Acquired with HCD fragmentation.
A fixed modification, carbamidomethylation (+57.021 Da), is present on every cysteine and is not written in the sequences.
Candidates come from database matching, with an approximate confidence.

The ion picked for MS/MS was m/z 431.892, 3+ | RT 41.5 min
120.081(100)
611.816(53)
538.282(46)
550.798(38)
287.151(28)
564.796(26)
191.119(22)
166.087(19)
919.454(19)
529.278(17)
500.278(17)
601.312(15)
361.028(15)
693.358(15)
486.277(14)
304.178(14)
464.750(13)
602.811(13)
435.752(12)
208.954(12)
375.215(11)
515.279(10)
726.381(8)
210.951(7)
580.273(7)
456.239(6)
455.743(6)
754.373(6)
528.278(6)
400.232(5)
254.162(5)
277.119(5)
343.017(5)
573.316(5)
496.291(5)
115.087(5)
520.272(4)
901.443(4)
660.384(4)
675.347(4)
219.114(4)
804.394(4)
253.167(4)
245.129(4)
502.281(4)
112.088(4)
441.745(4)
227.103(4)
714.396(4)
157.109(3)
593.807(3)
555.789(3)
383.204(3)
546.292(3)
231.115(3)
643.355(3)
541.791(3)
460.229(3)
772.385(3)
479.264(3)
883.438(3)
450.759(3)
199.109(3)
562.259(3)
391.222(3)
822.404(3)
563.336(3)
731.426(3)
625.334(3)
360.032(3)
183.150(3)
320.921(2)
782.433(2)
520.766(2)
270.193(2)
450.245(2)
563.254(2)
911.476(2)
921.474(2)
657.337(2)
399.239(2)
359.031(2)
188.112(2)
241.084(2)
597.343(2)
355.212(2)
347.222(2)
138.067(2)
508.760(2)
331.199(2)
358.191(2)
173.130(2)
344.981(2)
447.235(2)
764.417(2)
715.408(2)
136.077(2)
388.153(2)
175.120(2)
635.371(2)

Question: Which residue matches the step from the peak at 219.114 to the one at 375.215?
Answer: The separation is 156.101, consistent with arginine (R) at residue mass 156.101.

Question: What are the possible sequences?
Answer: AFRPELREEF
Probability correct: 0.99
Next best: n/a

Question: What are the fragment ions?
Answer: y1 (166.09); y4 (580.27); y5 (693.36); y6 (822.40); y7 (919.45); y7++ (460.23); y8++ (538.28); y9++ (611.82); b2 (219.11); b3 (375.22); b3++ (188.11); b5 (601.31); b6 (714.40); b7++ (435.75); b8++ (500.28); b9++ (564.80); y2-H2O (277.12); y4-H2O (562.26); y5-H2O (675.35); y6-H2O (804.39); y7-H2O (901.44); y8-H2O++ (529.28); y9-H2O++ (602.81); b3-NH3 (358.19); b9-H2O++ (555.79); a2 (191.12); a3 (347.22); a5 (573.32); internal PE-CO (199.11); internal PE (227.10); internal RP (254.16); internal LR (270.19); internal FR (304.18); internal RPE (383.20); internal ELR (399.24); internal RPEL (496.29); internal ELRE (528.28); internal PELRE (625.33); internal PELREE (754.37); R-NH3 immonium (112.09); F immonium (120.08)